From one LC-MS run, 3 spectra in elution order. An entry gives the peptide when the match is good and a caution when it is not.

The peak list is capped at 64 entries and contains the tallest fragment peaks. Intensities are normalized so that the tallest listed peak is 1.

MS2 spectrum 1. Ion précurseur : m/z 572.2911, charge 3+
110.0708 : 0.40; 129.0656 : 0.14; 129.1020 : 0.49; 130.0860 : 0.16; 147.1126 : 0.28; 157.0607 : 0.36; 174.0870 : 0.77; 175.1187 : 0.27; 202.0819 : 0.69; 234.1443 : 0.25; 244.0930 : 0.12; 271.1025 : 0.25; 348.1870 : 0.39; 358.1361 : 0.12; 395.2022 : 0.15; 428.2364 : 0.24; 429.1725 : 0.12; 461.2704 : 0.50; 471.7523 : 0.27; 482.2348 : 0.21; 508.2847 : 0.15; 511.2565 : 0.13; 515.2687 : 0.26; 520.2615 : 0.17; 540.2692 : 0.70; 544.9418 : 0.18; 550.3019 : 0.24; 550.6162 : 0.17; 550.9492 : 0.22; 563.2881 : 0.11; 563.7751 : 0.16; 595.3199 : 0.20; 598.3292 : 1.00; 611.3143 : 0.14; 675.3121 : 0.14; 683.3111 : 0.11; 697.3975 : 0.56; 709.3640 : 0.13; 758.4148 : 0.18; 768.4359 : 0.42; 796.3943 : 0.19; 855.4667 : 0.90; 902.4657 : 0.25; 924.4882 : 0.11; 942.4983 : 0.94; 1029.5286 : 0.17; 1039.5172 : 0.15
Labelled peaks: y1 = 147.1126, y2 = 234.1443, y3 = 348.1870, y4 = 461.2704, y5 = 598.3292, y6 = 697.3975, y7 = 768.4359, y8 = 855.4667, y8++ = 428.2364, y9 = 942.4983, y9++ = 471.7523, y10 = 1029.5286, y10++ = 515.2687, y1-H2O = 129.1020, y1-NH3 = 130.0860, y9-H2O = 924.4882, y11-H2O++ = 563.2881, y11-NH3++ = 563.7751, internal NS-CO = 174.0870, internal NS = 202.0819, internal SAVH = 395.2022, H immonium = 110.0708
Top candidate: [Acetyl]-AKDSKNSSSAVHLNSK - probable

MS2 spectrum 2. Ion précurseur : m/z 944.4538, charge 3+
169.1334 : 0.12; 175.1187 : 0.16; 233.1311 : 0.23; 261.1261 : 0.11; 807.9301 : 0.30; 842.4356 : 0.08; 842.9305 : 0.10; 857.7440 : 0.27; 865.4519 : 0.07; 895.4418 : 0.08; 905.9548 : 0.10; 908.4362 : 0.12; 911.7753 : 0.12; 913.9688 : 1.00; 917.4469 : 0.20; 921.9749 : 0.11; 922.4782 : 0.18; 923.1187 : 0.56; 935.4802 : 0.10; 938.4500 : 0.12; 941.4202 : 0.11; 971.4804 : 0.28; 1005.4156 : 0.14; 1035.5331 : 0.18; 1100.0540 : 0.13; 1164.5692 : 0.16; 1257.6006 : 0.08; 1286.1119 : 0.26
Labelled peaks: y1 = 175.1187, y13++ = 807.9301, y14++ = 865.4519, y15++ = 913.9688, y16++ = 971.4804, y17++ = 1035.5331, y18++ = 1100.0540, y19++ = 1164.5692, y21++ = 1257.6006, y22++ = 1286.1119, y22+++ = 857.7440, y23+++ = 895.4418, b2 = 261.1261, b9 = 1005.4156, b9-CH4SO = 941.4202, a2 = 233.1311, p-CH4SO+++ = 923.1187, p-H2O+++ = 938.4500
Top candidate: M[Oxidation]LGGEEEKDPDAQKKEEERQEALR - probable

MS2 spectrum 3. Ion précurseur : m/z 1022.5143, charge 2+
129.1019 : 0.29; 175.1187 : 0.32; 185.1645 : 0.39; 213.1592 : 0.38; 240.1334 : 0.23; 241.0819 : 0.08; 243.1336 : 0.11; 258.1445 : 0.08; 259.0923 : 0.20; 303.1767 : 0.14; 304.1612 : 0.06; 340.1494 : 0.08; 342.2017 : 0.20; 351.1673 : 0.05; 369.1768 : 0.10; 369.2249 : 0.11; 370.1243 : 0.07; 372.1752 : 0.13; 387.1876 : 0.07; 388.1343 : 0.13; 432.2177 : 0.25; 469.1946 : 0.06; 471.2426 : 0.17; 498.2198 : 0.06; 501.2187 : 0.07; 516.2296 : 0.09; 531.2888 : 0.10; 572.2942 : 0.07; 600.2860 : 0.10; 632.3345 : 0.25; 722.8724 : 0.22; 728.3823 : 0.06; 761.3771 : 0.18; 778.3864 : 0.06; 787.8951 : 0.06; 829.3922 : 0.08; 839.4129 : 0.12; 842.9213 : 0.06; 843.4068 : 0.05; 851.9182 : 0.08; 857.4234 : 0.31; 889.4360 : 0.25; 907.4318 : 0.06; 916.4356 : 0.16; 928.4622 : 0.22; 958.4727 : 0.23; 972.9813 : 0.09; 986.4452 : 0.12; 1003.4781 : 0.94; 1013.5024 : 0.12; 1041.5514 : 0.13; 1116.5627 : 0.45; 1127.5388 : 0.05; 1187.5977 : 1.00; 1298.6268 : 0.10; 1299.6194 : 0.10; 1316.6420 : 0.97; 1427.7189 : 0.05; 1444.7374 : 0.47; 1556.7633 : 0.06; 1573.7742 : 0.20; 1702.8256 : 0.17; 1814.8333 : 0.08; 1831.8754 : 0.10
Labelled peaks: y1 = 175.1187, y2 = 303.1767, y3 = 432.2177, y4 = 531.2888, y5 = 632.3345, y6 = 761.3771, y7 = 889.4360, y8 = 1003.4781, y9 = 1116.5627, y10 = 1187.5977, y11 = 1316.6420, y12 = 1444.7374, y12++ = 722.8724, y13 = 1573.7742, y14 = 1702.8256, y14++ = 851.9182, y15 = 1831.8754, y15++ = 916.4356, y16++ = 972.9813, b2 = 213.1592, b3 = 342.2017, b4 = 471.2426, b5 = 600.2860, b6 = 728.3823, b7 = 857.4234, b8 = 928.4622, b9 = 1041.5514, y8-NH3 = 986.4452, y11-H2O = 1298.6268, y11-NH3 = 1299.6194, y12-NH3 = 1427.7189, y13-NH3 = 1556.7633, y13-H2O++ = 778.3864, y14-NH3++ = 843.4068, y15-NH3 = 1814.8333, y15-H2O++ = 907.4318, b7-H2O = 839.4129, a2 = 185.1645, a5 = 572.2942, p-H2O++ = 1013.5024, internal EK-H2O = 240.1334, internal EE-H2O = 241.0819, internal LE = 243.1336, internal EK = 258.1445, internal EE = 259.0923, internal EEK-H2O = 369.1768, internal EEE-H2O = 370.1243, internal LEE = 372.1752, internal EEK = 387.1876, internal EEE = 388.1343, internal LEEE = 501.2187, internal EEEK = 516.2296
Top candidate: VLEEEKEAINQETVQ[Deamidated]QR - uncertain / VLEEEKEAINQETVQQ[Deamidated]R - uncertain
The site of the modification is ambiguous.

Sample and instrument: Source organism: Homo sapiens. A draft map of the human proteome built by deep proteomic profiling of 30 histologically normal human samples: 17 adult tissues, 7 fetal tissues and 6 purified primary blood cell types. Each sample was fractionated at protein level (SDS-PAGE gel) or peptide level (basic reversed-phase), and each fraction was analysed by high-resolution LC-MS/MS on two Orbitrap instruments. Protein cleavage by trypsin. Fragmented by HCD.